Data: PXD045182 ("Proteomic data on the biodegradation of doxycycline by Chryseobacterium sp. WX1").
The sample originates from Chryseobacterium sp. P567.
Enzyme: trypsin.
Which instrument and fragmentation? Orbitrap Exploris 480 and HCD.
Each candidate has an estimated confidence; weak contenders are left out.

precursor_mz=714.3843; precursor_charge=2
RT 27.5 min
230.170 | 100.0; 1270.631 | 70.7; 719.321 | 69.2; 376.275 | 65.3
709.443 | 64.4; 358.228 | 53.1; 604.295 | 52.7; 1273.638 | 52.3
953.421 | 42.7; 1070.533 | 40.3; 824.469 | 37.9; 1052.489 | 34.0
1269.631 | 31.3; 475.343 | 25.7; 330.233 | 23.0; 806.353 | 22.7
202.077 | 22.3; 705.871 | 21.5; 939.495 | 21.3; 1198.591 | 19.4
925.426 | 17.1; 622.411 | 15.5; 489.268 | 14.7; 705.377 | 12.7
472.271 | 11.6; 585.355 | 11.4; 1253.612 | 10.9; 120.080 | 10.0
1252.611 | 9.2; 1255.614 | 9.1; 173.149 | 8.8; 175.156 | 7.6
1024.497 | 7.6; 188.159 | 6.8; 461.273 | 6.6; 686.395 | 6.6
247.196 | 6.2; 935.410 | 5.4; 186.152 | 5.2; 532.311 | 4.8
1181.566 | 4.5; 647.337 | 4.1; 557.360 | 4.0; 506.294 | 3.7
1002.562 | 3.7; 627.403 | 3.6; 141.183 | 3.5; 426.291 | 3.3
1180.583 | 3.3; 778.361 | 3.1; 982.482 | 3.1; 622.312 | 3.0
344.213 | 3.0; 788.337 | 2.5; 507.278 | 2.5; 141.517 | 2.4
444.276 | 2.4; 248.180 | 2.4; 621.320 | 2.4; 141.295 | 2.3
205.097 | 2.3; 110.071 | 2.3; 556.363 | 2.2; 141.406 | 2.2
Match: (+229.16)-QMDDSFVK(+229.16) (prob. 99%)
Modified residues: a TMT 6/10/11-plex tag on the N-terminus and a TMT 6/10/11-plex tag on K8; Monoisotopic mass: 1426.7532 Da; Precursor mass error: +0.6 ppm; Share of listed intensity explained: 68%; Bond coverage: 7 of 7; Neutral mass: 1426.754 Da
Ions assigned: 376.28 = y1, 475.34 = y2, 622.41 = y3, 709.44 = y4, 824.47 = y5, 939.50 = y6, 1070.53 = y7, 358.23 = b1, 489.27 = b2, 604.30 = b3, 719.32 = b4, 806.35 = b5, 953.42 = b6, 1052.49 = b7, 788.34 = b5-H2O, 935.41 = b6-H2O, 330.23 = a1, 461.27 = a2, 778.36 = a5, 925.43 = a6, 1024.50 = a7, 705.38 = p-H2O 2+, 705.87 = p-NH3 2+, 120.08 = imm. F, 230.17 = whole tag